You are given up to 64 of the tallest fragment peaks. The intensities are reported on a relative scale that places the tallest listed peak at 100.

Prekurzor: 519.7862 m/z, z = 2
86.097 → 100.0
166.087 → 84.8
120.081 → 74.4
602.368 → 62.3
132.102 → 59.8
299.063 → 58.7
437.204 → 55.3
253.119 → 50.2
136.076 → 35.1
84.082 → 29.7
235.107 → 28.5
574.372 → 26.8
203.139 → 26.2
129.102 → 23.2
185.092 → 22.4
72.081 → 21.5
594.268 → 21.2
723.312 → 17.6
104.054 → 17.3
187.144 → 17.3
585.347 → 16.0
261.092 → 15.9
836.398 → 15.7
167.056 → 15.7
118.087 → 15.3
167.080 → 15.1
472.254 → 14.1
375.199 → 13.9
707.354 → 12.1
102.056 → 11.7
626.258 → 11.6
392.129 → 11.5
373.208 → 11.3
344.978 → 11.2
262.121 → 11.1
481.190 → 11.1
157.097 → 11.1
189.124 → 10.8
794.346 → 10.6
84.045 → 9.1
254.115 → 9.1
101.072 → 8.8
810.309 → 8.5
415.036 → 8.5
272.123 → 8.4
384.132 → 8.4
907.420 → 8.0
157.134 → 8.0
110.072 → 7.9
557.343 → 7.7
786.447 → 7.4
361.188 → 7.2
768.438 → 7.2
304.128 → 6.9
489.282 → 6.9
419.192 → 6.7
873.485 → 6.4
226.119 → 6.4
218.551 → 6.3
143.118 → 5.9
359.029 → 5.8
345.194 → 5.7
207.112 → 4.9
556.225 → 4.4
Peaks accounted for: 72.081 -> imm. V, 84.082 -> imm. K-NH3, 86.097 -> imm. L/I, 120.081 -> imm. F, 157.097 -> int. PS-CO, 166.087 -> y1, 167.080 -> int. PS-H2O, 185.092 -> int. PS, 235.107 -> y2-H2O, 253.119 -> y2, 254.115 -> int. PSS-H2O, 262.121 -> int. FN, 272.123 -> int. PSS, 361.188 -> int. VFN, 419.192 -> y4-H2O, 437.204 -> y4, 472.254 -> b4-NH3, 489.282 -> b4, 574.372 -> a5, 602.368 -> b5, 768.438 -> b7-H2O, 786.447 -> b7, 873.485 -> b8
ID: KVFNIPSSF
Match probability: 99%
Chemical formula: C50H75N11O13 | Theoretical neutral mass: 1037.5546 Da | Intensity explained: 53% | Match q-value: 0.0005 | Measured neutral mass: 1037.558 Da | Order not fixed by the main ion series: K1-N4, P6-S7

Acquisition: The sample analysed here came from Homo sapiens. Recorded for this sample: extract: MHC class I immunoprecipitated peptides. Protease: none. The instrument was orbitrap.